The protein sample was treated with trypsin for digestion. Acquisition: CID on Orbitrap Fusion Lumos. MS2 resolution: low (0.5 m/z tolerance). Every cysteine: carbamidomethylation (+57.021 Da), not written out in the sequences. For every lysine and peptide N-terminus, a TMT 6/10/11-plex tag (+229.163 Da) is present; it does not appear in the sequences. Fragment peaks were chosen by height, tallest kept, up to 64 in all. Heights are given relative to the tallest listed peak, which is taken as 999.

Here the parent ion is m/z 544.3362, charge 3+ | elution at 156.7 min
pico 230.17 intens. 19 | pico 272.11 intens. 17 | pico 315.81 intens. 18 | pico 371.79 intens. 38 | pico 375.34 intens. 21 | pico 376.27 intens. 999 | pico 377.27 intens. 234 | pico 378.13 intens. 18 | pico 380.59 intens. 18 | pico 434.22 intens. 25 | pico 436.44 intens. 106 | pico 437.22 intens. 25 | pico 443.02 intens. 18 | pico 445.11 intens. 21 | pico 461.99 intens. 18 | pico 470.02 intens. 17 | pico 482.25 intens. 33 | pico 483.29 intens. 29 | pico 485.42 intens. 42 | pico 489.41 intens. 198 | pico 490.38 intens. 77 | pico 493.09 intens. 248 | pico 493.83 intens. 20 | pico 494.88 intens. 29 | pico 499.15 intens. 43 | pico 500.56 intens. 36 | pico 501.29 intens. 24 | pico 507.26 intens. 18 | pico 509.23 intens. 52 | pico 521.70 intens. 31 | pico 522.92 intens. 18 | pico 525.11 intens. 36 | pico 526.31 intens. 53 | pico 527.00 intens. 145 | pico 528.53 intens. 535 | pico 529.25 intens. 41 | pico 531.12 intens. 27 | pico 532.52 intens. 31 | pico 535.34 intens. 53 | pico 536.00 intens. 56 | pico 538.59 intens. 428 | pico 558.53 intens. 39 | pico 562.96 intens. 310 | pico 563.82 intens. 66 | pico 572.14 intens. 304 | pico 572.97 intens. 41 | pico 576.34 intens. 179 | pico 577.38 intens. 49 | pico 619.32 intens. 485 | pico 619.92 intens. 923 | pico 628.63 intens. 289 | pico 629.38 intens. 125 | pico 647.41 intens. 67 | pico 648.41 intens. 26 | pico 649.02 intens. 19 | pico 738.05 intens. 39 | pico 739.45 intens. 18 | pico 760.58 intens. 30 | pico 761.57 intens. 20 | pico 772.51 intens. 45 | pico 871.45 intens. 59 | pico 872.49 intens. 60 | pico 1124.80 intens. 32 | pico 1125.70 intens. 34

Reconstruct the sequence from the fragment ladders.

For the precursor at m/z 544.3362 in charge state 3+, the neutral mass is 1629.987 Da.

The y ladder begins at 19.018 (water plus a proton) and is read from the C-terminus:
y1 376.27: +357.25 = K(+229.16)
y2 489.41: +113.14 = L/I
y3 576.34: +86.93 = S
y4 647.41: +71.07 = A
y5 760.58: +113.17 = L/I
From the last y ion to the whole peptide (MH+): 870.41 = a stretch that the mass alone does not identify

For the b series, read from the N-terminus and start from a proton (1.007):
b2 529.25: +528.24 = possibly L/I + W, after taking off the terminal +229.16 (order not shown)
b4 772.51: +243.26 = possibly D + Q, or E + N, or G + W, or R + S (order not shown)
b5 871.45: +98.94 = V

Partial sequence: (528.24 Da)(243.26 Da)VLASLK. Any L could be I.

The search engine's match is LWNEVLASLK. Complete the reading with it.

(tmt)-LW weighs 528.326, for the gap of 528.24.
NE weighs 243.086, for the gap of 243.26.
Total: 1629.986 Da calculated, 1629.987 Da from the precursor.

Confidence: firm
Fragment matches: y1 (376.27), y2 (489.41), y3 (576.34), y4 (647.41), y5 (760.58), y7²⁺ (494.88), b2 (529.25), b4 (772.51), b5 (871.45), b5²⁺ (436.44), b6²⁺ (493.09), b7²⁺ (528.53), b8²⁺ (572.14), b9²⁺ (628.63), y4-H2O (629.38), b8-H2O²⁺ (562.96), b9-H2O²⁺ (619.32), a2 (501.29), prec-H2O³⁺ (538.59), y1 M+1 (377.27), y2 M+1 (490.38), y3 M+1 (577.38), y4 M+1 (648.41)